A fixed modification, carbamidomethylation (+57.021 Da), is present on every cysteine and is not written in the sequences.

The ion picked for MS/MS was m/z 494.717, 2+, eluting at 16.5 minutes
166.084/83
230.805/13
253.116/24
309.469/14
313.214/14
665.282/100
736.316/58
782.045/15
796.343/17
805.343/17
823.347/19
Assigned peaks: 166.08: y1 | 253.12: y2 | 665.28: b5 | 736.32: b6 | 805.34: b7-H2O | 823.35: b7
Peptide call: REYTDASF, fairly confident, 85%
Mods: none
Calculated mass: 987.4298 Da
Share of listed intensity explained: 81%
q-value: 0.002
Neutral mass: 987.419 Da
Order not shown by the fragments: R1-D5

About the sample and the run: Digestion was done with chymotrypsin. Instrument used: Q Exactive. Fragmentation used: HCD.